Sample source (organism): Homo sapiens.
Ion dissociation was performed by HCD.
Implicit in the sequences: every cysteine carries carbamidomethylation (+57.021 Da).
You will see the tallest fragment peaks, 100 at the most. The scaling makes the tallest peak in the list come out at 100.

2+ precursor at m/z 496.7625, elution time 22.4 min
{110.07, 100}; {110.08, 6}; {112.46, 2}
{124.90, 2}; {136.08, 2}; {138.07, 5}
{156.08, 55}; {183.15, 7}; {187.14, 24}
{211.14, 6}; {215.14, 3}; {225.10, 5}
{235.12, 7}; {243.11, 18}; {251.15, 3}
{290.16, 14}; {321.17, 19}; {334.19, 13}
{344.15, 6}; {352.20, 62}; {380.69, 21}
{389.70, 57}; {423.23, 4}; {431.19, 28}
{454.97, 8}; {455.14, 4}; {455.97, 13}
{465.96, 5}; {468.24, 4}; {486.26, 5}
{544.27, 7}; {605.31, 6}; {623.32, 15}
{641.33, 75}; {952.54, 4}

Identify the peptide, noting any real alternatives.
TLHPISTSH
Reliability: 0.99
Alternatives: n/a

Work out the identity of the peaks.
110.07 [immonium H], 138.07 [y1-18], 156.08 [y1], 183.15 [int. PI-28], 187.14 [a2], 211.14 [int. PI], 215.14 [b2], 225.10 [y2-18], 235.12 [int. HP], 243.11 [y2], 251.15 [int. LH], 321.17 [y6(2+)], 334.19 [b3-18], 344.15 [y3], 352.20 [b3], 380.69 [y7-18(2+)], 389.70 [y7(2+)], 431.19 [y4], 486.26 [int. PISTS], 544.27 [y5], 623.32 [y6-18], 641.33 [y6]